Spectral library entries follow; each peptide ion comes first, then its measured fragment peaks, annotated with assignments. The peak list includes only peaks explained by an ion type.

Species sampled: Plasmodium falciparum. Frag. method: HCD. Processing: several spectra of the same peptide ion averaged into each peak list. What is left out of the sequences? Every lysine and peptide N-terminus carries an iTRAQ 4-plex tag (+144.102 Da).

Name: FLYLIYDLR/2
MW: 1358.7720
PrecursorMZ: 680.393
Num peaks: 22
136.076 160 Y immonium
145.109 204 tag ion
157.108 40 y1-H2O
158.092 95 y1-NH3
175.119 356 y1
249.159 48 internal-LY-CO
264.182 40 a1
270.192 41 y2-H2O
271.176 200 y2-NH3
277.154 31 internal-LY
288.203 999 y2
292.177 74 b1
405.261 110 b2
540.330 267 a3
549.267 58 y4-NH3
566.294 127 y4
568.325 512 b3
792.462 206 y6
794.494 85 b5
955.525 232 y7
1068.608 115 y8
1072.581 58 b7
Probability correct: 99%